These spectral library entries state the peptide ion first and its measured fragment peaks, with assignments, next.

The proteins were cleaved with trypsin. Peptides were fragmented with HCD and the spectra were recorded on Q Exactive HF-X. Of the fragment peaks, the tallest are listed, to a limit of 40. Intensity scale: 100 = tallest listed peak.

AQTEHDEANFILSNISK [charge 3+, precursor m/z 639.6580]
BEGIN PEAKS
110.073; 7 <H immonium>
120.083; 88 <F immonium>
129.104; 14 <y1-H2O>
130.088; 7 <y1-NH3>
136.078; 25
143.120; 23
147.115; 15 <y1>
171.115; 18
173.131; 6 <int LS-CO>
183.079; 7 <b2-NH3>
199.183; 7
200.106; 17 <b2>
201.126; 13 <int LS>
207.115; 6
233.168; 7
234.148; 16 <y2>
235.147; 30
263.143; 9
315.170; 14 <int LSN>
461.276; 7 <y4>
498.711; 10 <b9++>
548.311; 38 <y5>
549.737; 10
572.244; 12 <b10++>
606.279; 8
661.396; 100 <y6>
687.406; 13
774.483; 31 <y7>
793.424; 12
793.911; 8
800.498; 9
811.330; 7 <b7>
882.369; 15 <b8>
921.560; 8 <y8>
922.423; 6
996.415; 39 <b9>
1016.575; 32
1037.498; 10
1108.530; 19
1143.482; 28 <b10>
END PEAKS
Estimated confidence: 99%

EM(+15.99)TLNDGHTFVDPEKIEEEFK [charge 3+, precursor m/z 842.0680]
BEGIN PEAKS
120.083; 20 <F immonium>
129.104; 33 <y1-H2O>
130.088; 14 <y1-NH3>
133.088; 40
147.115; 30 <y1>
177.114; 17
196.063; 31
213.090; 16 <b2-CH4SO>
226.122; 13
242.153; 15
243.125; 16
259.078; 35 <b2-H2O>
277.089; 29 <b2>
287.152; 20
294.185; 45 <y2>
360.126; 46 <b3-H2O>
552.273; 13 <y4>
574.803; 100 <y9++>
681.315; 12 <y5>
732.049; 22
794.403; 22 <y6>
809.062; 12
814.731; 21
836.070; 27 <parent-H2O+++>
902.951; 18 <y15++>
922.500; 17 <y7>
923.480; 17
935.514; 13
947.436; 17
948.439; 21
960.466; 14 <y16++>
1017.489; 37 <y17++>
1074.033; 12 <y18++>
1086.535; 32
1124.560; 28 <y19++>
1148.599; 38 <y9>
1185.608; 28
1263.624; 12 <y10>
1284.673; 15
1358.587; 17 <b12-H2O>
END PEAKS
Estimated confidence: 99%